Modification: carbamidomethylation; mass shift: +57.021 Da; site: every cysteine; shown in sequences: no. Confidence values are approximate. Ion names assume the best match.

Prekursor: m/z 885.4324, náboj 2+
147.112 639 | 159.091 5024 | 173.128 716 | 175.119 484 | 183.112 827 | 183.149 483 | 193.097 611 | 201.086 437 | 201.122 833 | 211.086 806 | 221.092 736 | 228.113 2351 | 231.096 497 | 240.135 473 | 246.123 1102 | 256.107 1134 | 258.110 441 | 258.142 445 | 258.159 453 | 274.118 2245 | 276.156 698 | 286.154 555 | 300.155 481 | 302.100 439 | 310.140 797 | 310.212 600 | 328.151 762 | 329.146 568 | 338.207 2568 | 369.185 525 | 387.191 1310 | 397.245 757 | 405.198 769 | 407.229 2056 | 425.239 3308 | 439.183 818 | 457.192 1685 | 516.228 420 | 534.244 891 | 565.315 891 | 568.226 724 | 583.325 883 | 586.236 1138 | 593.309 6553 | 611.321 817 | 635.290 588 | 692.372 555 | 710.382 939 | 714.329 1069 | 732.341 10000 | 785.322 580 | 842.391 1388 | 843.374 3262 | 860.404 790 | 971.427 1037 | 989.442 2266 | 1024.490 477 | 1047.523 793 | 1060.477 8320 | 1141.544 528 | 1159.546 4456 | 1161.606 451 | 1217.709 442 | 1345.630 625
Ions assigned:
- 732.341: y6
- 1060.477: y9
- 593.309: b5-H2O
- 159.091: W immonium
- 1159.546: y10
- 425.239: b4
- 843.374: y7-NH3
- 338.207: b3
- 989.442: y8
- 274.118: internal-SW
- 407.229: b4-H2O
- 457.192: internal-PTEE
- 842.391: y7-H2O
- 387.191: y3-H2O
- 586.236: internal-PTEEE
- 256.107: internal-SW-H2O
- 246.123: internal-SW-CO
- 714.329: y6-H2O
- 971.427: y8-H2O
- 710.382: b6
- 534.244: y4
- 583.325: a5
- 201.122: internal-LS
- 183.112: internal-LS-H2O
- 611.321: b5
- 310.140: internal-PTE-H2O
- 860.404: y7
- 405.198: y3
- 328.151: internal-PTE
- 397.245: a4
- 173.128: internal-LS-CO
- 276.156: y2
- 147.112: y1
- 1345.630: y11
- 310.212: a3
- 635.290: y5
- 329.146: internal-AEQ
- 286.154: internal-WV
- 692.372: b6-H2O
- 1141.544: y10-H2O
- 231.096: internal-TE
- 300.155: internal-VAE
- 258.159: internal-WV-CO
- 258.142: y2-H2O
- 258.110: internal-EQ
- 201.086: internal-AE
- 516.228: y4-H2O
Interpretation: (pyro)-QLLSWVAEQPTEEEK (secure)
PTMs: cyclisation to pyroglutamate on the N-terminus
Formula: C79H120N18O28
Monoisotopic mass: 1768.8519 Da
Matched intensity: 87%
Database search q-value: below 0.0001
Species: Saccharomyces cerevisiae
Precursor neutral mass: 1768.850 Da
Order not shown by the fragments: Q1-L3

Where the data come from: The sample derives from Saccharomyces cerevisiae. RNase I-digested lysates; anti-FLAG immunopurification of ribosomes; sucrose cushion pelleting; short SDS-PAGE, in-gel trypsin digestion; nanoLC C18 reversed-phase, 60 min gradient; data-dependent HCD MS/MS on Orbitrap Fusion Lumos or Q Exactive. The sample: method: Orbitrap Fusion Lumos, C-terminal FLAG tag dataset. Proteins were proteolysed with trypsin.